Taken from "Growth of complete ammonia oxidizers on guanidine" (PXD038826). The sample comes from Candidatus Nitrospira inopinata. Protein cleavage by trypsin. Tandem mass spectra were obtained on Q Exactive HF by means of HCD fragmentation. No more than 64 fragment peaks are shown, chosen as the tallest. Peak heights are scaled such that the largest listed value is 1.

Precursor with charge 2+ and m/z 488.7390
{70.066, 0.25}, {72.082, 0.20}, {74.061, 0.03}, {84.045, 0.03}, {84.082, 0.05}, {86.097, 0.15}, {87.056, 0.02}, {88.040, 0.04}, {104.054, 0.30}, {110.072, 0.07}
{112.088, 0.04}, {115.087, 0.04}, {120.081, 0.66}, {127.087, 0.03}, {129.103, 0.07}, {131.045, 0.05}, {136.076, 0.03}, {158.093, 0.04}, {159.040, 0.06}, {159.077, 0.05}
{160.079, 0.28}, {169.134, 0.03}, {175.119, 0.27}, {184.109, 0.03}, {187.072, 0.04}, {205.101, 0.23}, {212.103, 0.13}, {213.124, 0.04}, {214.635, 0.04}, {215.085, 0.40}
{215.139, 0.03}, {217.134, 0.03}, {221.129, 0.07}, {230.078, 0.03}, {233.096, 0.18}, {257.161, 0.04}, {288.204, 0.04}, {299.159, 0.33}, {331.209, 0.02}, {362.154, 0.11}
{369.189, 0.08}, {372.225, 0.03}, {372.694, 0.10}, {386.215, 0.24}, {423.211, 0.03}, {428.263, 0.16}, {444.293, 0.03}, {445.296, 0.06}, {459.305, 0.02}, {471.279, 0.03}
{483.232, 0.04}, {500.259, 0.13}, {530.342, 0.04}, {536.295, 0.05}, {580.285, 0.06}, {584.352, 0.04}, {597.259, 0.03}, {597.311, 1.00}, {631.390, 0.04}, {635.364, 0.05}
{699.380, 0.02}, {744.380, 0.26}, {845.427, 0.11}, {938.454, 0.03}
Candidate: MTFPNPNR
Probability: 0.99
Formula: C42H65N13O12S
Theoretical neutral mass: 975.4596 Da
Error: +3.9 ppm
Matched intensity: 70%
Bond coverage: 6 of 7
Taxon: Candidatus Nitrospira
Fragment matches: 597.31 (y5), 120.08 (immonium F), 215.09 (b2-H2O), 299.16 (y5^2), 104.05 (immonium M), 175.12 (y1), 744.38 (y6), 70.07 (immonium P), 386.22 (y3), 205.10 (a2), 233.10 (b2), 500.26 (y4), 212.10 (int. PN), 845.43 (y7), 362.15 (b3-H2O), 372.69 (y6^2), 369.19 (y3-NH3), 580.29 (y5-NH3), 112.09 (immonium R-NH3), 158.09 (y1-NH3), 483.23 (y4-NH3), 184.11 (int. PN-CO), 74.06 (immonium T), 87.06 (immonium N)